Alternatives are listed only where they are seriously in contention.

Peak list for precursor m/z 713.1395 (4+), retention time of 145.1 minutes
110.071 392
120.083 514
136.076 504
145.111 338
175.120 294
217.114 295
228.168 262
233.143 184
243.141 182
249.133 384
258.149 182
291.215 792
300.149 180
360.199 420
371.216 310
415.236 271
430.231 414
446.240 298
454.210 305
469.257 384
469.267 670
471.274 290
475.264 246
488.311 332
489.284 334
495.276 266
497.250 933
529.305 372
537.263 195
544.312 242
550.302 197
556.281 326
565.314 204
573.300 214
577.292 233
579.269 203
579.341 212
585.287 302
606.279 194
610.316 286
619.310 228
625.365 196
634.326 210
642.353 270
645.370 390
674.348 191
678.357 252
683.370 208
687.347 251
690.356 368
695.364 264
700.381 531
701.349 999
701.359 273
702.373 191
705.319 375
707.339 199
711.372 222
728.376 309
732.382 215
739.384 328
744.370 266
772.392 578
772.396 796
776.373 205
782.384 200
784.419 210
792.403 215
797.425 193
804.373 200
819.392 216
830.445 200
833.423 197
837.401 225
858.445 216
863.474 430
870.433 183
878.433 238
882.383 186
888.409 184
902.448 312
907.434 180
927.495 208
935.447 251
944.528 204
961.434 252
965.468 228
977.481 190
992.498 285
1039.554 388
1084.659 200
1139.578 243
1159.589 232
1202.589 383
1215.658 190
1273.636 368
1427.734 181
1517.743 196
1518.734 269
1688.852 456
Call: [iTRAQ4plex]-GTGHFGAYLLGLEVAYAERPDTVLR
Match probability: 90%
Modifications: an iTRAQ 4-plex tag on the N-terminus | Calculated mass: 2848.4994 Da | Error: +10.4 ppm | Share of listed intensity explained: 25% | Backbone bonds with an ion: 8 of 24 | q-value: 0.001 | Neutral mass: 2848.529 Da | Residues the ladder does not order: G1-G3, F5-G6, L9-A15, Y16-D21, T22-L24
Fragment ions: immonium H at 110.071; immonium F at 120.083; immonium Y at 136.076; y1 at 175.120; b4²⁺ at 249.133; b3 at 360.199; a4 at 469.267; y4 at 488.311; b4 at 497.250; y10²⁺ at 610.316; y6-NH3 at 683.370; b6 at 701.349; b7 at 772.392; b8 at 935.447; y18²⁺ at 1039.554; y11-NH3 at 1273.636

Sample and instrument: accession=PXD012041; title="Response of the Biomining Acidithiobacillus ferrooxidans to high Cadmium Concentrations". The specimen is from Acidithiobacillus ferrooxidans ATCC 53993. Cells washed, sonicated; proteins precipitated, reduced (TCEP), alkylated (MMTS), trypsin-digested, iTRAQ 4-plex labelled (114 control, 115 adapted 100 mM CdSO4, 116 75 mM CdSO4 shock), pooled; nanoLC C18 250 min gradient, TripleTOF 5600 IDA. Sample details: strain: ATCC 53993; material: cells; itraq mix: control (114), adapted to 100 mM CdSO4 (115), 60 min shock in 75 mM CdSO4 (116). Proteolytic enzyme: trypsin. Instrument | TripleTOF 5600.